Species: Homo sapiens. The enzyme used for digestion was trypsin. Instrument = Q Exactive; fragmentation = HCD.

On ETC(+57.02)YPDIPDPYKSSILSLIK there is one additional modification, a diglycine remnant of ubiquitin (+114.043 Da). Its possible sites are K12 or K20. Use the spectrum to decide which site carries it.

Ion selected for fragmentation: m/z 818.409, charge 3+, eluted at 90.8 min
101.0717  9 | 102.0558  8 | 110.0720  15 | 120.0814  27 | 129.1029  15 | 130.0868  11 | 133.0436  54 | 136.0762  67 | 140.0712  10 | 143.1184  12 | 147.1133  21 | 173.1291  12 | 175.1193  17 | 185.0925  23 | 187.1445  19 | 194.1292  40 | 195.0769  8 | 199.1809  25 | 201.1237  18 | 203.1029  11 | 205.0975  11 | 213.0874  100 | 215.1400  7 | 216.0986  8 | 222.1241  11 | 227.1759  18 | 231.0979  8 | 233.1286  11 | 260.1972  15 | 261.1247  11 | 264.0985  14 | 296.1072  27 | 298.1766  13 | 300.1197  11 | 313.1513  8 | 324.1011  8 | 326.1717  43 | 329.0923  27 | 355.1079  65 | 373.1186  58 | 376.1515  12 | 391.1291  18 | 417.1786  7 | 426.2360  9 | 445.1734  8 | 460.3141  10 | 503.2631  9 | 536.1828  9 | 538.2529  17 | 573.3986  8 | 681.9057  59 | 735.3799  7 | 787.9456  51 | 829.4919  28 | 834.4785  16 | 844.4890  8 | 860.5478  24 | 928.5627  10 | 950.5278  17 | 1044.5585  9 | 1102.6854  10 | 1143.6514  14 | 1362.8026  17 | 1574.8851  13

The site is K12: ETC(+57.02)YPDIPDPYK(+114.04)SSILSLIK. Looking at y1 at 147.1133, y3++ at 187.1445 and y8 at 860.5478, the match is with K12, not with K20.

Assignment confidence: 0.90
Peak assignments: 147.11: y1 +K, 260.20: y2 +I, 187.14: y3++ +L, 460.31: y4 +S, 573.40: y5 +L, 860.55: y8 +SSI, 1102.69: y9 +K(+114.04), 1362.80: y11 +PY, 681.91: y11++, 1574.89: y13 +PD, 787.95: y13++, 844.49: y14++ +I, 950.53: y16++ +PD, 231.10: b2 +ET, 391.13: b3 +C(+57.02), 129.10: y1-H2O, 130.09: y1-NH3, 213.09: b2-H2O, 373.12: b3-H2O, 536.18: b4-H2O, 102.06: a1, 203.10: a2, 173.13: SI-CO internal, 199.18: IL-CO internal, 201.12: SI internal, 227.18: IL internal, 233.13: YP-CO internal, 261.12: YP internal, 296.11: C(+57.02)Y-CO internal, 324.10: C(+57.02)Y internal, 326.17: PDI internal, 376.15: YPD internal, 503.26: PYK(+114.04) internal, 538.25: PDIPD internal, 133.04: imm. C(cam), 136.08: imm. Y